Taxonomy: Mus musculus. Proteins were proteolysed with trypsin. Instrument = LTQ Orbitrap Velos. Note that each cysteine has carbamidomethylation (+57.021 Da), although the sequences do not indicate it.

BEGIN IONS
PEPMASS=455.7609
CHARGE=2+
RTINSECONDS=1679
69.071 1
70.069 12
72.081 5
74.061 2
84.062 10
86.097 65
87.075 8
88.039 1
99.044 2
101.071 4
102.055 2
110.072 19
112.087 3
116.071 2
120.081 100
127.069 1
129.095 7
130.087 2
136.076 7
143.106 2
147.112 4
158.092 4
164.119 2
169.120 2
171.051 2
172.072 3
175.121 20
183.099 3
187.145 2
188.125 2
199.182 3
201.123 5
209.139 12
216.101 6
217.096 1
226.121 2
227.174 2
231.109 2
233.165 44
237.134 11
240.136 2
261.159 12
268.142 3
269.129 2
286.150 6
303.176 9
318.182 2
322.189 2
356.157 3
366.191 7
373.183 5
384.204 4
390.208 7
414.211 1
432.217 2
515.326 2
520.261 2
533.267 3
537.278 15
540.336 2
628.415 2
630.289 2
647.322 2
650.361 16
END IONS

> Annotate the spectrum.
175.121 [y1] | 303.176 [y2] | 390.208 [y3] | 537.278 [y4] | 650.361 [y5] | 261.159 [b2] | 158.092 [y1-NH3] | 286.150 [y2-NH3] | 373.183 [y3-NH3] | 233.165 [a2] | 199.182 [int II-CO] | 227.174 [int II] | 86.097 [imm. L/I] | 101.071 [imm. Q] | 112.087 [imm. R-NH3] | 120.081 [imm. F]

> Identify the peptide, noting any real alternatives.
1. FIIFSQR: 99%

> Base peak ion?
m/z 120.081 is labelled imm. F, which refers to the immonium ion of phenylalanine.